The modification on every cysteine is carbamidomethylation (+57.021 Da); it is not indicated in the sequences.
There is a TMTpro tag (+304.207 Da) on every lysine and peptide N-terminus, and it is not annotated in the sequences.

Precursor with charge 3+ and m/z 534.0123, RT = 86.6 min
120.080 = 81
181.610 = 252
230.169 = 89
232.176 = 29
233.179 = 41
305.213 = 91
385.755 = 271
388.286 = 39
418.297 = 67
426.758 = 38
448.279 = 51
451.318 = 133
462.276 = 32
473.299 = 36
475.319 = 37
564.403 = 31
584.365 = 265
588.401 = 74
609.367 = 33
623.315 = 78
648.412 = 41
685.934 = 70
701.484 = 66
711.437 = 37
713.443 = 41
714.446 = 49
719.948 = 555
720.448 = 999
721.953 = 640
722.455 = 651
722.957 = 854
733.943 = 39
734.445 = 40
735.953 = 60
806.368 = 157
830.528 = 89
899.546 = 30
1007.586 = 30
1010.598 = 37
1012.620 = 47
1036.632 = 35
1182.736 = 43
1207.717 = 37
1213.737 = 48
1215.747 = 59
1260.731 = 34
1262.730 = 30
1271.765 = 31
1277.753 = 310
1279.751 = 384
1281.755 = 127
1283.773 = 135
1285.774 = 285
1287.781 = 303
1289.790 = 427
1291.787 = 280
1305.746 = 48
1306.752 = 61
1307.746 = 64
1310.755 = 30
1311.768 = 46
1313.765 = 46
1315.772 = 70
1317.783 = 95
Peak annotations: no ion series assigned
Interpretation: unidentified

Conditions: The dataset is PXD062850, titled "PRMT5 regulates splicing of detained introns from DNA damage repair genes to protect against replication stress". The sample was taken from Homo sapiens. Sample details: material: Merkel cell carcinoma cells. Protease for the digest: trypsin. The instrument in this experiment was Orbitrap Eclipse; ions were fragmented by HCD.